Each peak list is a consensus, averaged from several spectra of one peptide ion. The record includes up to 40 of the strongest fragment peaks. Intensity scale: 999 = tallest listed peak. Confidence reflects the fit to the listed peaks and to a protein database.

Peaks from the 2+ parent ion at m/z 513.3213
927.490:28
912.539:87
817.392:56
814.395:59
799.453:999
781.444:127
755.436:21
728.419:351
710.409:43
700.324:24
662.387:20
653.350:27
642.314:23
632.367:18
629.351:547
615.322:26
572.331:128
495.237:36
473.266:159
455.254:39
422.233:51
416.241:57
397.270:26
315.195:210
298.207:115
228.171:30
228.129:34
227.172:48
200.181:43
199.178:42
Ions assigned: 315.195 -> y3 +PAK; 416.241 -> y4 +T; 473.266 -> y5 +G; 572.331 -> y6 +V; 629.351 -> y7 +G; 728.419 -> y8 +V; 799.453 -> y9 +A; 912.539 -> y10 +I; 227.172 -> b2 +LI; 298.207 -> b3 +A; 397.270 -> b4 +V; 455.254 -> y5-H2O; 228.129 -> y5-H2O 2+; 710.409 -> y8-H2O; 781.444 -> y9-H2O; 199.178 -> a2
Ranking:
1) LIAVGVGTPAK, 0.99
Elemental formula: C47H84N12O13
Backbone bonds with an ion: 8 of 10
Order not fixed by the main ion series: P9-K11

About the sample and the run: Source species: Zea mays. MS/MS fragmentation: CID.